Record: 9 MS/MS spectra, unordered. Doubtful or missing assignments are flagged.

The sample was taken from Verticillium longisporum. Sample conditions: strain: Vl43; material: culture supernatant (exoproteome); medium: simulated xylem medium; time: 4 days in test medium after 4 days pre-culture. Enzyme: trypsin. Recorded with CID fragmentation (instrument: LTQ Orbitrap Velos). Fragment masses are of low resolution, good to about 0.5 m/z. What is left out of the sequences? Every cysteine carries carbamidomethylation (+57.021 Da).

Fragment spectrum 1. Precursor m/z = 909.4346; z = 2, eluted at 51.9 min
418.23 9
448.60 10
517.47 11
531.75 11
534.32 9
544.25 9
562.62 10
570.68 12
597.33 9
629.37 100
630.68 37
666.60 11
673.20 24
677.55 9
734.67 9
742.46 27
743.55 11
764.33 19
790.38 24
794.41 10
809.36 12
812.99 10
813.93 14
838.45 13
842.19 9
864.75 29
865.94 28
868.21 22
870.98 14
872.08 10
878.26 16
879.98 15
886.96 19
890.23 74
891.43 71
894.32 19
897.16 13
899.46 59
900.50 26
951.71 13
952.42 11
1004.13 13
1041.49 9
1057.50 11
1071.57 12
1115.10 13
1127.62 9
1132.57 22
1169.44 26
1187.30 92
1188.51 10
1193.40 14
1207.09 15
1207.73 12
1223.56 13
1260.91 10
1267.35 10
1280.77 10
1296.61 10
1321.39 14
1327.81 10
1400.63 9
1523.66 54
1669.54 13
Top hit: unassigned
Observed mass: 1816.855 Da

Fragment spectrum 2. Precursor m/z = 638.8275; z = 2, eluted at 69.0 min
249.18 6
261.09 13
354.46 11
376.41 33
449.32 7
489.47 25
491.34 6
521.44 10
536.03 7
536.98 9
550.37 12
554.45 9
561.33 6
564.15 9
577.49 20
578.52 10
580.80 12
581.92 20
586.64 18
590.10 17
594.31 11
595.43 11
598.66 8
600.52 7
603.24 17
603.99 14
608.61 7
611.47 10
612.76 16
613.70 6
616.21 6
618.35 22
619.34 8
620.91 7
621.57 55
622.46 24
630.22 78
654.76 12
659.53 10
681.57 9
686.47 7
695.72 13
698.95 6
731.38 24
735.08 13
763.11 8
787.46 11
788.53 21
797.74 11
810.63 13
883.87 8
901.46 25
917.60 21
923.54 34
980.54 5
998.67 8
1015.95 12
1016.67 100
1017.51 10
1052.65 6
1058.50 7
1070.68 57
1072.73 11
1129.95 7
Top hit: none found
Observed mass: 1275.640 Da

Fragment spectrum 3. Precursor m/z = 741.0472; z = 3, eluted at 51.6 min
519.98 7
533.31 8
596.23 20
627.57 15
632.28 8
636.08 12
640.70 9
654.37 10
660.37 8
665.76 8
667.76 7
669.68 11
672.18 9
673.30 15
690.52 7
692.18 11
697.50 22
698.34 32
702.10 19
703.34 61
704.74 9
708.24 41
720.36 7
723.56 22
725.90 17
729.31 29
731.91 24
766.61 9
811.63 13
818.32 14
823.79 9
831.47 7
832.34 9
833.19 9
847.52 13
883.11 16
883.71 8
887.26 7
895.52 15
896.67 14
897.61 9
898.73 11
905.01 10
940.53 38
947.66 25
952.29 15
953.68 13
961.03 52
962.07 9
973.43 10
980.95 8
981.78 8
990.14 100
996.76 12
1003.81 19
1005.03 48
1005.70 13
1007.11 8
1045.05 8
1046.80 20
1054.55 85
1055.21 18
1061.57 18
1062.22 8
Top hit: no reliable match
Observed mass: 2220.120 Da

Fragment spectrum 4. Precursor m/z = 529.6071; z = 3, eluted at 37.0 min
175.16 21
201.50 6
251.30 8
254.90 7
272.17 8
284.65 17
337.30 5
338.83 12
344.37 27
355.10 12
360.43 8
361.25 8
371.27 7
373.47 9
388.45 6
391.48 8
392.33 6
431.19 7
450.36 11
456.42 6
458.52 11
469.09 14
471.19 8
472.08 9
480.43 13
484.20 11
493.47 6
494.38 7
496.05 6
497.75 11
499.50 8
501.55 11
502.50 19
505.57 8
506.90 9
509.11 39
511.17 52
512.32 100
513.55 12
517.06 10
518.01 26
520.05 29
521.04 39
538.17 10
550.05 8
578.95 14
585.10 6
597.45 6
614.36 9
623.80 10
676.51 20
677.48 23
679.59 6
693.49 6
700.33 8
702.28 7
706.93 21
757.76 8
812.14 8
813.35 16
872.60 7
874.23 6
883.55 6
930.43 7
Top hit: no reliable match
Observed mass: 1585.799 Da

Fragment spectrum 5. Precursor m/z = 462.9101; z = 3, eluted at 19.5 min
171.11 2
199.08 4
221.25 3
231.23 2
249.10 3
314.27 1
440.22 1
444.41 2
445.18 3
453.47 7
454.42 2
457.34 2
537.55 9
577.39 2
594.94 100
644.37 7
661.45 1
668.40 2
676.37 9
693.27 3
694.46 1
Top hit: VVDCPSTRPSIR (highly likely)
Molecular formula: C57H99N19O19S
Observed mass: 1385.708 Da
Residues the ladder does not order: C4-R12
Peak labels:
537.55 → y(9)++
594.94 → y(10)++
644.37 → y(11)++
199.08 → b(2)
171.11 → a(2)

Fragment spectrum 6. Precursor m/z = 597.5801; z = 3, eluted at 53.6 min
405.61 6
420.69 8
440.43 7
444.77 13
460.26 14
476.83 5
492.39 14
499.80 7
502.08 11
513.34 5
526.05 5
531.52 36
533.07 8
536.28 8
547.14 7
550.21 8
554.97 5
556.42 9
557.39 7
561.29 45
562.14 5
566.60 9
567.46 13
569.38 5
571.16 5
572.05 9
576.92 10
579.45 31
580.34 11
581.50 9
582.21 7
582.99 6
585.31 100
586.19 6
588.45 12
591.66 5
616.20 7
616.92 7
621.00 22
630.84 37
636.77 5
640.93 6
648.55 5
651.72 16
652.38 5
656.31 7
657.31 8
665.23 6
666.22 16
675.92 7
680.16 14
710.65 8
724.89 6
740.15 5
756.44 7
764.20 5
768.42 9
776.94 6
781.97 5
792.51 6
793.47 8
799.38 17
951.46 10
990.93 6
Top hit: not identified
Observed mass: 1789.718 Da

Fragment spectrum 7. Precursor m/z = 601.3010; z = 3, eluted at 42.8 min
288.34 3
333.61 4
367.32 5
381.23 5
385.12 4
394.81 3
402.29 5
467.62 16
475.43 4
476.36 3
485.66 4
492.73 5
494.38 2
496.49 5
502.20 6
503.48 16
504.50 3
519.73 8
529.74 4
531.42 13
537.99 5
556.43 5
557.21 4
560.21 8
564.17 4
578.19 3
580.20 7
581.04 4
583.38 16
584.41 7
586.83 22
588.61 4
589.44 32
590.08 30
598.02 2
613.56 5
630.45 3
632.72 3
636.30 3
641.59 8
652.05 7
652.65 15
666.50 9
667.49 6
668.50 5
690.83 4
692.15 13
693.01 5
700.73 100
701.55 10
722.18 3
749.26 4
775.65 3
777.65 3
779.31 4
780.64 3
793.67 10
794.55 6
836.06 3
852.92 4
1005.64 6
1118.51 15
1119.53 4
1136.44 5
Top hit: ESWPIDHTGLYTNIR (almost certain)
Molecular formula: C81H120N22O25
Observed mass: 1800.881 Da
Residues the ladder does not order: E1-S2, H7-L10, I14-R15
Peak labels:
288.34 → y(2)
402.29 → y(3)
503.48 → y(4)
666.50 → y(5)
537.99 → y(9)++
652.05 → y(11)++
700.73 → y(12)++
467.62 → y(12)+++
793.67 → y(13)++
613.56 → b(5)
1118.51 → b(10)-H2O
560.21 → b(10)-H2O++
641.59 → b(11)-H2O++
692.15 → b(12)-H2O++ or y(12)-NH3++
504.50 → y(4) isotope
1119.53 → b(10)-H2O isotope

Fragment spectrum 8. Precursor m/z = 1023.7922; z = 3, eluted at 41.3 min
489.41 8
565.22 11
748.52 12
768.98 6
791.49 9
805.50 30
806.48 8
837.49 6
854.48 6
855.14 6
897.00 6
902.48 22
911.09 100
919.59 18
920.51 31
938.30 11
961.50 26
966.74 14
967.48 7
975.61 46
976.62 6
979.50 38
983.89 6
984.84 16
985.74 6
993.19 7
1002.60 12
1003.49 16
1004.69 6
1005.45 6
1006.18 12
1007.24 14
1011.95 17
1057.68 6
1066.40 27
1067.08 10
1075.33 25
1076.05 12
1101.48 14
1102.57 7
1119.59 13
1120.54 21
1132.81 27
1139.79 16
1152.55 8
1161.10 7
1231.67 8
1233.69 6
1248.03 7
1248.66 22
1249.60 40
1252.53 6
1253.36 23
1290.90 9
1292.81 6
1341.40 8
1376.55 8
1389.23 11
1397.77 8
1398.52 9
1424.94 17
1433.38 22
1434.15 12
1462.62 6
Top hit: AHLNEPEFYM[Oxidation]QCGNIEVTNGGSDTLAGK as its M+1 isotope (highly likely)
Molecular formula: C129H198N36O47S2
Observed mass: 3068.355 Da (M+1 peak)
Residues the ladder does not order: A1-E5, P6-E7, F8-Y9, M10-Q11, G13-N14, V17-T18, G21-D23, G27-K28
Peak labels:
489.41 → y(5)
748.52 → y(8)
805.50 → y(9)
919.59 → y(10)
1119.59 → y(12)
1248.66 → y(13)
984.84 → y(19)++
1139.79 → y(21)++
1252.53 → y(23)++
565.22 → b(5)
791.49 → b(7)
1101.48 → b(9)
1376.55 → b(11)
768.98 → b(12)++
854.48 → b(14)++
975.61 → b(16)++
1132.81 → b(19)++
1161.10 → b(20)++
1290.90 → b(23)++
1341.40 → b(24)++
1397.77 → b(25)++
1433.38 → b(26)++
1002.60 → y(11)-H2O
1003.49 → y(11)-NH3
920.51 → b(8)-H2O
911.09 → y(18)++ or b(15)++
1066.40 → y(20)++ or b(18)-H2O++
806.48 → y(9) isotope

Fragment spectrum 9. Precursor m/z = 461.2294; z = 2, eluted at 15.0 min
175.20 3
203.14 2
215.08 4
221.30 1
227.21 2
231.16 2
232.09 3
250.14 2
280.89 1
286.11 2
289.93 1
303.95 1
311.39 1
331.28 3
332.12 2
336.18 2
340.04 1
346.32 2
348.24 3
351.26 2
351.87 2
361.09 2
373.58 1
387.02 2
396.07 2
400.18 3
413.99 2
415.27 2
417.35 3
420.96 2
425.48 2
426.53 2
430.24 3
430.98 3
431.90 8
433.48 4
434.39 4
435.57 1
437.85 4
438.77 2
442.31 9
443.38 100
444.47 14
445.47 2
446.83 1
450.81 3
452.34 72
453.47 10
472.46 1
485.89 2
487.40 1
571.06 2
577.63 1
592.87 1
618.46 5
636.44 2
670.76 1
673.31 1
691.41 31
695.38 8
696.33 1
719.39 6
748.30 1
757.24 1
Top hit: DSTGETLAK (about even)
Observed mass: 920.444 Da
Peak labels:
331.28 → y(3)
618.46 → y(6)
719.39 → y(7)
175.20 → a(2)
452.34 → p-H2O++